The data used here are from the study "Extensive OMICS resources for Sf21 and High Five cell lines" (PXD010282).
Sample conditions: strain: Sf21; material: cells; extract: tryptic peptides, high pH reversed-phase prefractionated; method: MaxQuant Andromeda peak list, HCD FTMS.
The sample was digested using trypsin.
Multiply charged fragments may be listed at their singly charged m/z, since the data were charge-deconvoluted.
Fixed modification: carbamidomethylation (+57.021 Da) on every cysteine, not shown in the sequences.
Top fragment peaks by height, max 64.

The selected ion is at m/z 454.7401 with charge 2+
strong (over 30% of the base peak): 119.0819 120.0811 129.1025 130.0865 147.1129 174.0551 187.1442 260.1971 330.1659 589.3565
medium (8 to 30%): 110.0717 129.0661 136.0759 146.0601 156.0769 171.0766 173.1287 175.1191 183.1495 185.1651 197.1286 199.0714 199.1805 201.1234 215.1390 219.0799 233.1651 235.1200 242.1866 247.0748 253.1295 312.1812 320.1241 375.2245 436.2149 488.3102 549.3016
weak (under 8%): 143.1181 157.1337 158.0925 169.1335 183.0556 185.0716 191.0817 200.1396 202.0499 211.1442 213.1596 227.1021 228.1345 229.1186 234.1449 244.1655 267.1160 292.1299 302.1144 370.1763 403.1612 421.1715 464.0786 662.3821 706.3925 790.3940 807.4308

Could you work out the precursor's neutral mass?
M = (m/z − 1.00728) × 2 = 907.466 Da.

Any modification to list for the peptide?
Yes, this peptide carries dioxidation on W2.

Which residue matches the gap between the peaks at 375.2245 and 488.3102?
gap=113.0857; residue=leucine or isoleucine (L/I); residue mass=113.0841

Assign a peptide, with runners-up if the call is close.
TW(diox)TLDLK
How sure: strong

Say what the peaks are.
m/z 129.1025: y(1)-H2O
m/z 130.0865: y(1)-NH3
m/z 147.1129: y(1)
m/z 242.1866: y(2)-H2O
m/z 260.1971: y(2)
m/z 292.1299: a(2)
m/z 302.1144: b(2)-H2O
m/z 320.1241: b(2)
m/z 330.1659: int(TLD)
m/z 375.2245: y(3)
m/z 403.1612: b(3)-H2O
m/z 421.1715: b(3)
m/z 488.3102: y(4)
m/z 589.3565: y(5)
m/z 790.3940: y(6)-NH3
m/z 807.4308: y(6)

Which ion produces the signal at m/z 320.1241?
m/z 320.1241 is assigned as b(2), that is, the first 2 residues (TW), charge 1+.